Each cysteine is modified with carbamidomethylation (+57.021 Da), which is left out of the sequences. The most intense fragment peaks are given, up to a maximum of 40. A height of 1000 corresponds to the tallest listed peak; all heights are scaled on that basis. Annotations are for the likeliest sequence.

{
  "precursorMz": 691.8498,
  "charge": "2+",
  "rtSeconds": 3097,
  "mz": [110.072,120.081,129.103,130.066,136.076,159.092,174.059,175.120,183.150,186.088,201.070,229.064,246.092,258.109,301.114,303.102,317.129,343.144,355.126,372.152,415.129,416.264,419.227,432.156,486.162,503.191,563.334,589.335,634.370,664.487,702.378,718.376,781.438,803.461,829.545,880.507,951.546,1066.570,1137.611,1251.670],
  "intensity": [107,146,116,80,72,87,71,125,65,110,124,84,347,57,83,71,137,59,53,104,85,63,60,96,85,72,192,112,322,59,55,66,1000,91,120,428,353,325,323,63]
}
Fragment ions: 120.081 [imm(F)], 175.120 [y1], 186.088 [int. NA], 229.064 [b2-NH3], 246.092 [b2], 258.109 [int. ADA], 301.114 [int. NAD], 317.129 [b3], 372.152 [int. NADA], 415.129 [b4-NH3], 416.264 [y3], 432.156 [b4], 486.162 [b5-NH3], 503.191 [b5], 563.334 [y4], 634.370 [y5], 781.438 [y6], 880.507 [y7], 951.546 [y8], 1066.570 [y9], 1137.611 [y10]
Shortlist:
1. MNADAVFAFQLR: 99%
Modified residues: none
Error: +2.7 ppm
Order not shown by the fragments: M1-N2, Q10-L11

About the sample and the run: Species of origin: Homo sapiens. Ion dissociation was performed by HCD.